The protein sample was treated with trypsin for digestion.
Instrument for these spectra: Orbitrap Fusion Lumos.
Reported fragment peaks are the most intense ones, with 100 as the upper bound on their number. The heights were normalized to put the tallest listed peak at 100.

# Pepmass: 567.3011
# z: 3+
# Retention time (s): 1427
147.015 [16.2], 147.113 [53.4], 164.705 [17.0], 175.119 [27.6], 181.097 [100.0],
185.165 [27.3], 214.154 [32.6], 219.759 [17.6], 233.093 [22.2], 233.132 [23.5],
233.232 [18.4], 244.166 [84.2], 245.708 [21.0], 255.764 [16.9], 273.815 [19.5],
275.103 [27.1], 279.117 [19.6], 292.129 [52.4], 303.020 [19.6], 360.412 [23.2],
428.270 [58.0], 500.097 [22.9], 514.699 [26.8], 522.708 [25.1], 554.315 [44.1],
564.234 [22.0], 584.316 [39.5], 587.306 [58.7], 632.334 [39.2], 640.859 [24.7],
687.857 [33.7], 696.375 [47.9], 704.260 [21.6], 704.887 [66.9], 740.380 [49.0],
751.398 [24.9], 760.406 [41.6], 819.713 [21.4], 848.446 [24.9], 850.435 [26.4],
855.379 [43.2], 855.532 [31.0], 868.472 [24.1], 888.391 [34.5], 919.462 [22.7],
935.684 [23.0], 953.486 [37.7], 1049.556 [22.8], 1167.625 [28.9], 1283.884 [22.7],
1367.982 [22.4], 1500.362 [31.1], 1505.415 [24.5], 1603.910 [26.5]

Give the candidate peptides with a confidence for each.
YQQITLNVADRHNK
Certainty: very high
Competing matches: none found

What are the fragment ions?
{"147.113": "y1", "275.103": "b2-17", "292.129": "b2", "554.315": "y4", "584.316": "y10(2+)", "640.859": "y11(2+)", "696.375": "y12-17(2+)", "704.887": "y12(2+)", "740.380": "y6", "760.406": "y13-17(2+)", "953.486": "y8", "1049.556": "y9-17", "1167.625": "y10"}

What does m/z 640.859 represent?
m/z 640.859 is y11(2+): the last 11 residues (ITLNVADRHNK), charge 2+.

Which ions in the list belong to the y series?
y1, y4, y6, y8, y10, y11 and y12.

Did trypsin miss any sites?
1, C-terminal to R11.

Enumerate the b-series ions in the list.
b2.